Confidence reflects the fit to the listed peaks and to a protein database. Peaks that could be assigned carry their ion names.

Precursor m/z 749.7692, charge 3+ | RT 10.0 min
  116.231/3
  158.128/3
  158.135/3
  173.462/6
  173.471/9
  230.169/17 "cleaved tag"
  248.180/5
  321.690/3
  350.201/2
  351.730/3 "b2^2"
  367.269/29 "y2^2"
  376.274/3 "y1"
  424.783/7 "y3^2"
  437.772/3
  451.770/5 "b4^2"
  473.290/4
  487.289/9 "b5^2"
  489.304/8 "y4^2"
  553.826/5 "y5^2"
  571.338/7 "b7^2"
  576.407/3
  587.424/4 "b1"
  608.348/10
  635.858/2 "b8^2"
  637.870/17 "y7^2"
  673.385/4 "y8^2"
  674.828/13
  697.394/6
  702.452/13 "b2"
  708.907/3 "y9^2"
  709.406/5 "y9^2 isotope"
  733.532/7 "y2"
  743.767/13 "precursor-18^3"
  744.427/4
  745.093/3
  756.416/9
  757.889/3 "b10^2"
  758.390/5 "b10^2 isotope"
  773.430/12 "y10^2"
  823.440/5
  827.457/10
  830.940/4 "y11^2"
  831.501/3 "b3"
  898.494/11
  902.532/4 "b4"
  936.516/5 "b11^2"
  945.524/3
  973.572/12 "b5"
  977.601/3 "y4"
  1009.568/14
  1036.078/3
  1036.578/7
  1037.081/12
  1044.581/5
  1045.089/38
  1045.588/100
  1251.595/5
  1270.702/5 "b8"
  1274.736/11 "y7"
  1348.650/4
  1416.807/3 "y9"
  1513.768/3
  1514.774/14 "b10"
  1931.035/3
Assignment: (tmt)-K(tmt)DEAAPAEEDK(tmt)K(tmt) - 99%
Modifications: a TMT 6/10/11-plex tag on the N-terminus, a TMT 6/10/11-plex tag on K1, a TMT 6/10/11-plex tag on K11 and a TMT 6/10/11-plex tag on K12 | Calculated mass: 2246.2930 Da | Explained intensity: 44% | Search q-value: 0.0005 | Protein's organism: Chaetomium thermophilum

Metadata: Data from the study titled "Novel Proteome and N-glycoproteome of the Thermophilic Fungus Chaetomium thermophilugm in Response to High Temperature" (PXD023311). The biological source of the sample is Thermochaetoides thermophila. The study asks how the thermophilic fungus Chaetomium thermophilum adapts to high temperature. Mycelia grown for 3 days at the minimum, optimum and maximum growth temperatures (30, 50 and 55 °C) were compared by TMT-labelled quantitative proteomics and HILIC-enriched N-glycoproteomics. Sample details: strain: CGMCC 3.17990; material: mycelium; medium: CCM medium; time: 3 days growth; temperature: 30, 50 and 55 °C mixed in one TMT set; fraction: 5. Peptides were generated by digestion with trypsin. The peptide ions were fragmented by HCD; the mass spectrometer was Q Exactive Plus.